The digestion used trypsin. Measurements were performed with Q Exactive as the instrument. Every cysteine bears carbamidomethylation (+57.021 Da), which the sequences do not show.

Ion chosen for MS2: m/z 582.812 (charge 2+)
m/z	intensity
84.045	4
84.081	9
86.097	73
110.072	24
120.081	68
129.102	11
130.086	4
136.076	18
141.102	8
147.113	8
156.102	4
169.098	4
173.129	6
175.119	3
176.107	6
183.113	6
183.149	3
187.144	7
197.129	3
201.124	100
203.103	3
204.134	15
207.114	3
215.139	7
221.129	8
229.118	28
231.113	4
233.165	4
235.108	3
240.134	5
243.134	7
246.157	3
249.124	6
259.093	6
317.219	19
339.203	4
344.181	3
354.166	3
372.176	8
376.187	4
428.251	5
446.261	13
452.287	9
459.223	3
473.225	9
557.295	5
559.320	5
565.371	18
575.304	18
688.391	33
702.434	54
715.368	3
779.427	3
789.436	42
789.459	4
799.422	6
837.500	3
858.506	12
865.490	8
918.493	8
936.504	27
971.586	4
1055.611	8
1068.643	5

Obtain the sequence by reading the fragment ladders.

For the precursor at m/z 582.812 in charge state 2+, the neutral mass is 1163.609 Da.

y-ion series, C-terminus onward, starting at 19.018 (water plus a proton):
y1 147.113: +128.095 = K
y2 204.134: +57.021 = G
y3 317.219: +113.085 = L/I
y4 446.261: +129.042 = E
y5 575.304: +129.043 = E
y6 688.391: +113.087 = L/I
y7 789.436: +101.045 = T
y8 936.504: +147.068 = F
Final y -> MH+: 228.11 = possibly D + L/I, or E + V, or M + P

The b-ion series, read from the N-terminus, with a start of 1.007 (one proton):
b2 229.118: +228.111 = possibly D + L/I, or E + V, or M + P
b3 376.187: +147.069 = F

Reading, N- to C-terminus: {228.111}FTLEELGK (unresolved stretches are given as masses). L stands for leucine or isoleucine, which have the same mass.

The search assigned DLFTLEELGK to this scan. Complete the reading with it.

DL accounts for the 228.111 gap (calc. 228.111).
Its calculated mass is 1163.607 Da, and the precursor gives 1163.609.

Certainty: 0.99
Fragment matches:
- 84.045: imm(E-H2O)
- 84.081: imm(K-NH3)
- 86.097: imm(L/I)
- 120.081: imm(F)
- 129.102: y1-H2O
- 130.086: y1-NH3
- 147.113: y1
- 187.144: TL-CO internal
- 197.129: TL-H2O internal
- 201.124: a2
- 204.134: y2
- 215.139: TL internal
- 221.129: FT-CO internal
- 229.118: b2
- 231.113: FT-H2O internal
- 243.134: LE internal
- 249.124: FT internal
- 259.093: EE internal
- 317.219: y3
- 344.181: TLE internal
- 354.166: LEE-H2O internal
- 372.176: LEE internal
- 376.187: b3
- 428.251: y4-H2O
- 446.261: y4
- 459.223: b4-H2O
- 473.225: TLEE internal
- 557.295: y5-H2O
- 575.304: y5
- 688.391: y6
- 789.436: y7
- 918.493: y8-H2O
- 936.504: y8